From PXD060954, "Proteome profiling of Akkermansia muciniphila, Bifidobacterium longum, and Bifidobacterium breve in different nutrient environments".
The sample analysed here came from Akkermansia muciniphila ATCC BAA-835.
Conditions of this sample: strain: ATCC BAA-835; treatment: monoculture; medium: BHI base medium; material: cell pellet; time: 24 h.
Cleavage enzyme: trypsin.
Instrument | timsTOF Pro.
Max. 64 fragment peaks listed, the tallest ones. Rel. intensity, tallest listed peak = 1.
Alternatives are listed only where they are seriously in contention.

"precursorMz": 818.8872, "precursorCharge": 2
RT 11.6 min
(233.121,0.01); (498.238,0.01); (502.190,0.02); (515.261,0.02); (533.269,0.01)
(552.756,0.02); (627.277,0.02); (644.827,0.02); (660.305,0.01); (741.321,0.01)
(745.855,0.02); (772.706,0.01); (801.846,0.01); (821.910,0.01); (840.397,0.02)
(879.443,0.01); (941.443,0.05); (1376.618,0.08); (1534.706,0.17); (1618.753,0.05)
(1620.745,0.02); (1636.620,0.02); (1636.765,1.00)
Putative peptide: FIGSQYTVNEHGER (confidence 99%)
Mods: none
Explained intensity: 78%
Bonds covered: 8 of 13
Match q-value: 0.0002
Protein: Anaerobic ribonucleoside-triphosphate reductase (Amuc_0862, B2UQG0)
Species: Akkermansia muciniphila
Neutral mass: 1635.760 Da
Peak identities:
m/z 498.238: y4
m/z 515.261: b5-18
m/z 533.269: b5
m/z 552.756: y9^2+
m/z 627.277: y5
m/z 660.305: y11^2+
m/z 741.321: y6
m/z 840.397: y7
m/z 941.443: y8
m/z 1376.618: y12
m/z 1636.765: parent